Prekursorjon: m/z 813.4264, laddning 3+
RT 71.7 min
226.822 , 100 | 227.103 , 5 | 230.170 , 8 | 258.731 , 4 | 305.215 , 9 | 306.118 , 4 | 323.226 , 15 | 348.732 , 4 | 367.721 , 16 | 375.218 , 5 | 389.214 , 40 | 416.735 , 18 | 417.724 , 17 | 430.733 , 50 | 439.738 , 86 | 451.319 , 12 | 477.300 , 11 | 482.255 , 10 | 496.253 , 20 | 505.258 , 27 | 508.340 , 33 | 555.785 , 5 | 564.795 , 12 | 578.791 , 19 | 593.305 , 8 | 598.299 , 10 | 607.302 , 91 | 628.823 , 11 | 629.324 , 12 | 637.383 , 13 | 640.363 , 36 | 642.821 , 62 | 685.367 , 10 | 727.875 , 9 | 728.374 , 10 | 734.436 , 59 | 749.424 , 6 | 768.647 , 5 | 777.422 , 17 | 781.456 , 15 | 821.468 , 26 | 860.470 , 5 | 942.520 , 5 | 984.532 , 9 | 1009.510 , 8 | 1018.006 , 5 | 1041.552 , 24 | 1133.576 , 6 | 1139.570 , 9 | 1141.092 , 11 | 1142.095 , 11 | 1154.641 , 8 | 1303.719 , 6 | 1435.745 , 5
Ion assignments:
227.10 int(PE)
305.22 whole tag
367.72 y4^2
389.21 b4^2
430.73 b5-18^2
439.74 b5^2
451.32 y1
477.30 b2
496.25 b6-18^2
505.26 b6^2
508.34 y2
578.79 b7^2
598.30 b8-18^2
607.30 b8^2
637.38 y3
640.36 b3
642.82 b9^2
727.88 b11^2
728.37 b11^2 isotope
734.44 y4
749.42 a4
777.42 b4
821.47 y5
984.53 y6
1009.51 b6
1041.55 y7
1154.64 y8
Top candidate: (+304.21)-TAYHTMFGAIGYSPEGK(+304.21) (very high)
Modified residues: a TMTpro tag on the N-terminus and a TMTpro tag on K17; Chemical formula: C99[13C]14H170N22[15N]4O31S; Error: -1.0 ppm; Matched intensity: 69%; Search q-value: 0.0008; From protein: Fimbrial protein pilA (pilA, Q6MNG6); Protein positions: 66-82; Observed mass: 2437.257 Da; Cleavage: one end was not made by the enzyme

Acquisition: enzyme=trypsin. Acquired on Orbitrap Fusion Lumos.